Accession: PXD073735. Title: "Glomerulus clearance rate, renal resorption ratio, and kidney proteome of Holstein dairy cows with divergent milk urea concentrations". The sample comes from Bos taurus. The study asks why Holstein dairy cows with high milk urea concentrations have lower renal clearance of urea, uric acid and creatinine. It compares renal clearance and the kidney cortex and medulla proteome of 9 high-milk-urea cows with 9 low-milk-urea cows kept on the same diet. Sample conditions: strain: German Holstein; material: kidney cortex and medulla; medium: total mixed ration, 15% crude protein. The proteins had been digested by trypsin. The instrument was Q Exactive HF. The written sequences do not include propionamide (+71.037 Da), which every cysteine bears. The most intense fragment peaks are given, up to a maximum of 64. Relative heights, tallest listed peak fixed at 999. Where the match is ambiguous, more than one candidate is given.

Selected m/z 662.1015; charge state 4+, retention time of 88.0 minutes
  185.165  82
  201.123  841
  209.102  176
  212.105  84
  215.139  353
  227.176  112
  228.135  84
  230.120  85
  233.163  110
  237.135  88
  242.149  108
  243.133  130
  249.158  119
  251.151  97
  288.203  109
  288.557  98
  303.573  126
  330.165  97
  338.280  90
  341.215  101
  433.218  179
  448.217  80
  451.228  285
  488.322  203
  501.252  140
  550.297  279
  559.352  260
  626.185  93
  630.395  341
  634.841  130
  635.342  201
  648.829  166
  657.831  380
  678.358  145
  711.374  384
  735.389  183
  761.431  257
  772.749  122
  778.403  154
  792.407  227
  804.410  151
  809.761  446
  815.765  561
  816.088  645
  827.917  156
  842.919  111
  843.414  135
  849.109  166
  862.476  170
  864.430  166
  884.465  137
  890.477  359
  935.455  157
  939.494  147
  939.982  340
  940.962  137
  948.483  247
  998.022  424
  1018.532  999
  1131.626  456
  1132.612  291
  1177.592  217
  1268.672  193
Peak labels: y2 288.203 | y4 488.322 | y5 559.352 | y6 630.395 | y7 761.431 | y8 890.477 | y9 1018.532 | y10 1131.626 | y11 1268.672 | y11^2+ 634.841 | y13^2+ 792.407 | y14^2+ 827.917 | y15^2+ 884.465 | y16^2+ 948.483 | y17^2+ 998.022 | y18^3+ 711.374 | y20^3+ 772.749 | y21^3+ 815.765 | b2 201.123 | b3 330.165 | y9-NH3^2+ 501.252 | y16-H2O^2+ 939.494 | y16-NH3^2+ 939.982 | int. AH 209.102 | int. EL-CO 215.139 | int. VQ 228.135 | int. HV 237.135 | int. QL 242.149 | int. EL 243.133 | int. HI 251.151 | int. VQL 341.215 | int. ELAH 451.228 | y11^2+ isotope 635.342
Potential peptides:
1) TVELAHVQLAWEHIQEMAATVLR [near certain]
Modifications: none
Elemental formula: C118H189N33O34S
Matched intensity: 62%
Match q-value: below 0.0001
Source protein: Aromatic-L-amino-acid decarboxylase (DDC, P27718)
Protein positions: 454-476
Species: Bos taurus
Observed mass: 2644.377 Da
Residues whose order the peaks leave open: T1-V2, L4-A5, W11-E12, T20-V21, L22-R23